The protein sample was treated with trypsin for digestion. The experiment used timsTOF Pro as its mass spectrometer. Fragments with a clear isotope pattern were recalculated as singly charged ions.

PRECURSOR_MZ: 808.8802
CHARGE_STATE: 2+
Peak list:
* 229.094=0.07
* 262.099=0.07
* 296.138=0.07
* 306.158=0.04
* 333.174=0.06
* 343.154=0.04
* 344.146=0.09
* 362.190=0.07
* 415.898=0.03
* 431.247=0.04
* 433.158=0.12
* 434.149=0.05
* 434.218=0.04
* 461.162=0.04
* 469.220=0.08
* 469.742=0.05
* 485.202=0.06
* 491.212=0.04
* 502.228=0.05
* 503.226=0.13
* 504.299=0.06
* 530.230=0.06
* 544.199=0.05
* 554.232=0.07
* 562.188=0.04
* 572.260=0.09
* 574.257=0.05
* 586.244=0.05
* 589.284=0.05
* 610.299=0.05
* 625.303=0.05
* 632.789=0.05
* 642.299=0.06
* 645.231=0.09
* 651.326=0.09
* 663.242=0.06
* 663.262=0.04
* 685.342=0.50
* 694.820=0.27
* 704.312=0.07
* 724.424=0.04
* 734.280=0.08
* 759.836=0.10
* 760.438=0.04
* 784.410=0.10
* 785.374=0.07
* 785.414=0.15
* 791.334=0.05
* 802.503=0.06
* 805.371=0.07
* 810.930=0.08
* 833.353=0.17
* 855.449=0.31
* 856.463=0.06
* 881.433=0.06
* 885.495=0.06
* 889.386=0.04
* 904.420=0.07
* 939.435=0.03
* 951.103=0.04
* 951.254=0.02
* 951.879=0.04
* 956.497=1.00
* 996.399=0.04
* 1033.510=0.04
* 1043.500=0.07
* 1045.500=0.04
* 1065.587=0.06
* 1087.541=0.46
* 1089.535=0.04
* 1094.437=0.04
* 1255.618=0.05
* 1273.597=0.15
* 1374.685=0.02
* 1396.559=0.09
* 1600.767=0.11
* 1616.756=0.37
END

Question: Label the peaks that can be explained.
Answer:
306.158 → y2
344.146 → b3
469.742 → y8-H2O^2+
502.228 → a4
530.230 → b4
572.260 → y4
685.342 → y5
694.820 → y11^2+
784.410 → y6
833.353 → b7
855.449 → y7
956.497 → y8
1045.500 → b9
1087.541 → y9
1255.618 → y10-H2O
1273.597 → y10
1616.756 → parent

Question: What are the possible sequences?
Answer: VEDWMTAVLHEMR (confident, 99%)